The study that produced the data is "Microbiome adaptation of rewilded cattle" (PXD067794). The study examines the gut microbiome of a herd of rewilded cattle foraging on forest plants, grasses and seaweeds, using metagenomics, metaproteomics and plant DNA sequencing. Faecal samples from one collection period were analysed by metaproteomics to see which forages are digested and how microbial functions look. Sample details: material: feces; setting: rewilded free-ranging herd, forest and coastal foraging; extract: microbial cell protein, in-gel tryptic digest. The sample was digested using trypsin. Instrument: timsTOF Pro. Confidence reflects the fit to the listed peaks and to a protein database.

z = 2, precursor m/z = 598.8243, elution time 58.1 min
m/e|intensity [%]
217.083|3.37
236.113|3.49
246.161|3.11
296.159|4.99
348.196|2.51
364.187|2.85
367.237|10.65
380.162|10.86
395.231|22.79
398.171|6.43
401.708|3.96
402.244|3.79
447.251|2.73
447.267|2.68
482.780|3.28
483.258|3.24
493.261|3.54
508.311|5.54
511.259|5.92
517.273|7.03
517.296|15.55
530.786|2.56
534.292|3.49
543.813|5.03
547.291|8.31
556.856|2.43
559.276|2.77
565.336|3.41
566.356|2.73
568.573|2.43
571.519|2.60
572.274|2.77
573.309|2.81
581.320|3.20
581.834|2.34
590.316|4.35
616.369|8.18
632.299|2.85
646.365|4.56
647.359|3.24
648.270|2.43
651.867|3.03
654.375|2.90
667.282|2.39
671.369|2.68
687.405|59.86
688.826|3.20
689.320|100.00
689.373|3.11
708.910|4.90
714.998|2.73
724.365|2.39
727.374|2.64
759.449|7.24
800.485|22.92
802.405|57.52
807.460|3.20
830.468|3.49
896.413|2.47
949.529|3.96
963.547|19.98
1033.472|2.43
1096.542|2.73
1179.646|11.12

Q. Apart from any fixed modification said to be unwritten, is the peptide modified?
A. Yes. The peptide carries the following: cyclisation to pyroglutamate on the N-terminus.

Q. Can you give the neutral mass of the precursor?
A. 1195.634 Da, the result of (m/z minus 1.00728) times 2.

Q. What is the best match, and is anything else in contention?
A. (-17.03)-QLAVIGDDINR (high)

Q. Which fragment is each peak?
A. b3+ 296.16, b4+ 395.23, y7++ 401.71, y3+ 402.24, b5+ 508.31, y4+ 517.27, y10-H2O++ 534.29, b6+ 565.34, y5+ 632.30, y6+ 689.32, y7+ 802.41

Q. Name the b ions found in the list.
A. b3, b4, b5 and b6.

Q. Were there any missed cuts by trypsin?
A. Count: 0.

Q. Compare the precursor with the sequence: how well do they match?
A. The calculated m/z is 598.8171, so the error is +12.0 ppm.